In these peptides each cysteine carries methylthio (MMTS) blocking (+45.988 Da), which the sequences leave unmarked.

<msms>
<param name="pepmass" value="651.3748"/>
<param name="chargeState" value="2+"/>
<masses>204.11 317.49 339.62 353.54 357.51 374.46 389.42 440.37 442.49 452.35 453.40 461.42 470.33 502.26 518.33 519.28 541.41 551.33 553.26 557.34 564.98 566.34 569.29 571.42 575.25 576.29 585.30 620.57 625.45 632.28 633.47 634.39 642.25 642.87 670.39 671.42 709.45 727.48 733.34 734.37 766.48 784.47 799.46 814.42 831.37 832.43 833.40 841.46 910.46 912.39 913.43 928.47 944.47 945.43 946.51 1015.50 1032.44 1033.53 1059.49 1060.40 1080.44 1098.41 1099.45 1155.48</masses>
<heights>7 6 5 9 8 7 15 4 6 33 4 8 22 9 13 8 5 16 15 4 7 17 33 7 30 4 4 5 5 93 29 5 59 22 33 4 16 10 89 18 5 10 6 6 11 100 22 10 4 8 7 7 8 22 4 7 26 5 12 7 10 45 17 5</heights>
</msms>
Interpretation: GLVSLVTGGGSGLGK
Certainty: near certain, 99%
PTMs: none; Chemical formula: C56H100N16O19; Monoisotopic mass: 1300.7351 Da; Precursor error: -0.0 ppm; Backbone bonds with an ion: 11 of 14; Protein: 3-hydroxyacyl-CoA dehydrogenase type-2 (BEMITA_LOCUS2144, A0A9P0A2A0); Protein's organism: Bemisia tabaci
What each peak is:
ion	m/z
y2	204.11
y5	461.42
y6	518.33
y7	575.25
y8	632.28
y9	733.34
y10	832.43
y11	945.43
y12	1032.44
y13++	566.34
b5	470.33
b6	569.29
b7	670.39
b8	727.48
b9	784.47
b10	841.46
b14	1155.48
y10-H2O	814.42
y12-NH3	1015.50
b5-H2O	452.35
b6-H2O	551.33
b8-H2O	709.45
b9-H2O	766.48
b11-H2O	910.46
a6	541.41
parent-H2O++	642.25
b5-H2O M+1	453.40
y7 M+1	576.29
y8 M+1	633.47
b7 M+1	671.42
y9 M+1	734.37
y10 M+1	833.40
y11 M+1	946.51
y12 M+1	1033.53

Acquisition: Organism(s): Bemisia tabaci. Protease: trypsin. Data acquired on LTQ Orbitrap Velos. MS2 resolution: low (0.5 m/z tolerance).